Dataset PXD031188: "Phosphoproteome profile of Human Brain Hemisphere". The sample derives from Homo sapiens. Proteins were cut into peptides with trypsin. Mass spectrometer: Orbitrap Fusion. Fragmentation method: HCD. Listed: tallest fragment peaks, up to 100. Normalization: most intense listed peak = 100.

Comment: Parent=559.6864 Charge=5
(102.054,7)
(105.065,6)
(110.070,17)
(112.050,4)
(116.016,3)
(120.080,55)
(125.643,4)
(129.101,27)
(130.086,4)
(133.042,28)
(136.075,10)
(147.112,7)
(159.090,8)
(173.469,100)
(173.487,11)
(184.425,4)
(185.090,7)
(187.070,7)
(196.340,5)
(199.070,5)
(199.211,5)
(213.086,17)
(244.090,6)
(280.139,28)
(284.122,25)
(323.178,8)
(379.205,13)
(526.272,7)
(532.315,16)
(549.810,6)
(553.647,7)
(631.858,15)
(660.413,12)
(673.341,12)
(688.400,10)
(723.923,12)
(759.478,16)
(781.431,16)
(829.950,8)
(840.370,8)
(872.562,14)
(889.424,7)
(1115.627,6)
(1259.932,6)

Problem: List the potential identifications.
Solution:
#1 AAHVFFTDSC(cam)PDALFNELVKSRAAK | 99%

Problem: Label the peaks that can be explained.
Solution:
m/z 147.112: y1
m/z 532.315: y5
m/z 660.413: y6
m/z 759.478: y7
m/z 872.562: y8
m/z 1115.627: y10
m/z 631.858: y11^2+
m/z 688.400: y12^2+
m/z 723.923: y13^2+
m/z 781.431: y14^2+
m/z 829.950: y15^2+
m/z 553.647: y15^3+
m/z 280.139: b3
m/z 379.205: b4
m/z 526.272: b5
m/z 673.341: b6
m/z 889.424: b8
m/z 840.370: b15^2+
m/z 129.101: y1-H2O
m/z 130.086: y1-NH3
m/z 549.810: y10-NH3^2+
m/z 185.090: PD-CO internal
m/z 187.070: DA internal
m/z 213.086: PD internal
m/z 244.090: NE internal
m/z 284.122: PDA internal
m/z 102.054: imm E
m/z 110.070: imm H
m/z 120.080: imm F
m/z 133.042: imm C(cam)

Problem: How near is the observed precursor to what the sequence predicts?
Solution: Using the theoretical m/z of 559.6854, one obtains an error of +1.7 ppm.

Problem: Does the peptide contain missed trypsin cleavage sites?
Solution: Cleavage was missed after K20 and R22, for a total of 2.